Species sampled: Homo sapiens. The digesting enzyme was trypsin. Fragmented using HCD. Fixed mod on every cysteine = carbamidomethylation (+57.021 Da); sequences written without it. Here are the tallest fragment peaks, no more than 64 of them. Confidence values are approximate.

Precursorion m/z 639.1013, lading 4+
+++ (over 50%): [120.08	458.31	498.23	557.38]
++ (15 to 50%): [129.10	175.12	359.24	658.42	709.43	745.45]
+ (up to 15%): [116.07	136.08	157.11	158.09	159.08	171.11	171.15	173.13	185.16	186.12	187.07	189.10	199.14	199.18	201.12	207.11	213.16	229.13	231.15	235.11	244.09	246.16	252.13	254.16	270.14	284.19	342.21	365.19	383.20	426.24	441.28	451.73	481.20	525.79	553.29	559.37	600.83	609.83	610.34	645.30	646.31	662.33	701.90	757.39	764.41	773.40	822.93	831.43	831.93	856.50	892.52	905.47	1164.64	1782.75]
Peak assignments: 175.12: y1 +R; 246.16: y2 +A; 359.24: y3 +L; 458.31: y4 +V; 557.38: y5 +V; 658.42: y6 +T; 745.45: y7 +S; 892.52: y8 +F; 254.16: b2 +RP; 383.20: b3 +E; 498.23: b4 +D; 645.30: b5 +F; 773.40: b6 +K; 553.29: b9++ +FGK; 609.83: b10++ +I; 831.43: b15++; 157.11: y1-H2O; 158.09: y1-NH3; 229.13: y2-NH3; 342.21: y3-NH3; 441.28: y4-NH3; 365.19: b3-H2O; 481.20: b4-NH3; 451.73: b7-H2O++; 600.83: b10-H2O++; 822.93: b15-NH3++; 159.08: int(GE-CO); 171.11: int(LG); 171.15: int(VV-CO); 173.13: int(TV-CO); 185.16: int(VL-CO); 186.12: int(GK); 187.07: int(GE); 199.14: int(VV); 201.12: int(TV); 207.11: int(SF-CO); 213.16: int(VL); 235.11: int(SF); 244.09: int(GEG); 284.19: int(ILG); 120.08: immonium F
First choice: RPEDFKFGKILGEGSFSTVVLAR [99%]
Mods: none
Chemical formula: C117H185N31O33
Share of listed intensity explained: 85%
Observed mass: 2552.376 Da